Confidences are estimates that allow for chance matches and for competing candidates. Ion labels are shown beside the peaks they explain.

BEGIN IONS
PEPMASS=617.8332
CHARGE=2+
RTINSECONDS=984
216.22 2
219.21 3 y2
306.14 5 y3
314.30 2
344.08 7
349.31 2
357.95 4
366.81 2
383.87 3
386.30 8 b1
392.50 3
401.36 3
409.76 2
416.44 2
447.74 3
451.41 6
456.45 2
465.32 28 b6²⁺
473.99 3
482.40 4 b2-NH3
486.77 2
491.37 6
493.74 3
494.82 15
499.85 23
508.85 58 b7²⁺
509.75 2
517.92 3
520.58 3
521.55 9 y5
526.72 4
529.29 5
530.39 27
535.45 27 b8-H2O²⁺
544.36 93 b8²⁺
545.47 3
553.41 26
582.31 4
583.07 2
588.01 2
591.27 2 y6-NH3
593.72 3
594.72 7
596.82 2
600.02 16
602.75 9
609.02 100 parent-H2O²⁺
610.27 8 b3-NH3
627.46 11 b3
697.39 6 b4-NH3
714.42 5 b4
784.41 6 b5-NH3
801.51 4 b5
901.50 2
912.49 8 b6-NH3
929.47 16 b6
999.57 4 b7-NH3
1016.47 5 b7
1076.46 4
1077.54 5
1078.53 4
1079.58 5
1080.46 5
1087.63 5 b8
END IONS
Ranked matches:
  (+229.16)-RIQSSQSAE (0.99)
Precursor mass error: +0.2 ppm; Bonds covered: 7 of 8; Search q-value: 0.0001; From protein: Ribosomal RNA processing protein 1 homolog A (Rrp1, P56183); Protein's organism: Mus musculus; Neutral mass: 1233.652 Da

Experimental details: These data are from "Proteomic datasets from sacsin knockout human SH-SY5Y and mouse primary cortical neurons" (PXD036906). Derived from Mus musculus. Proteins were digested with trypsin. Fragmentation | CID. Low-resolution MS/MS; allow 0.5 m/z on fragment masses.